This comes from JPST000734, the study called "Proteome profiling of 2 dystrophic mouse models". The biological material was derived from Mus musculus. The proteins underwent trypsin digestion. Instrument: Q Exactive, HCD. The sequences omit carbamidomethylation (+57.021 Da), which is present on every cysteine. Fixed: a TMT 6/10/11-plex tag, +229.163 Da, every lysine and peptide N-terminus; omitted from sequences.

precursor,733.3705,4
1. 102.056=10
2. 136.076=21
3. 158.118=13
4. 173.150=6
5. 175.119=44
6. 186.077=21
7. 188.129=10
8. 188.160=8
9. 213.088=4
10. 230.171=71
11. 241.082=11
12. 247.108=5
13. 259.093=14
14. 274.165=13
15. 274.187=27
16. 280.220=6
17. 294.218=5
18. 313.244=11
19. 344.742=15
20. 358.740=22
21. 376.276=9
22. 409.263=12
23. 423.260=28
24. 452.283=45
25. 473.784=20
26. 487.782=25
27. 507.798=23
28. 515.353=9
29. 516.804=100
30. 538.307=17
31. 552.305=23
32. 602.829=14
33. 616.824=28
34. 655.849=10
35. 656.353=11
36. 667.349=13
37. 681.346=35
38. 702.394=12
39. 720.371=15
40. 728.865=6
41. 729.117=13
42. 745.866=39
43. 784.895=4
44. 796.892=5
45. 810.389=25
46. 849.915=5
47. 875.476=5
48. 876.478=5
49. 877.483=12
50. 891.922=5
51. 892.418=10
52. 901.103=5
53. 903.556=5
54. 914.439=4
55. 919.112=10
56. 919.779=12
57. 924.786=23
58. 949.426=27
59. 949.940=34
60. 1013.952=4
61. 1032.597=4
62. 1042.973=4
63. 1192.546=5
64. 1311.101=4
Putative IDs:
  KEEEEEEEEYDEGSNLKR with an M+1 precursor	90%
PTMs: only the fixed ones
Monoisotopic mass: 2928.4445 Da
Bond coverage: 13 of 17
Taxon: Mus musculus
Order not shown by the fragments: G13-K17
Peak annotations:
y7++ 516.804
tag ion 230.171
y6++ 452.283
y1+ 175.119
b8++ 745.866
b7++ 681.346
b6++ 616.824
b3++ 423.260
b11++ 949.426
b4++ 487.782
b9++ 810.389
b5++ 552.305
y7-H2O++ 507.798
b2++ 358.740
imm Y 136.076
y10++ 720.371
int(EE) 259.093
prec-NH3++++ M+1 729.117
int(EE-H2O) 241.082
y9++ M+1 656.353
imm E 102.056
b10++ M+1 892.418
y9++ 655.849
b17+++ 919.112
y2-NH3+ 515.353
prec-NH3++++ 728.865
b10++ 891.922
b1++ 294.218
y6+ 903.556
y15++ 1042.973
y7+ 1032.597
y11++ 784.895
b12++ 1013.952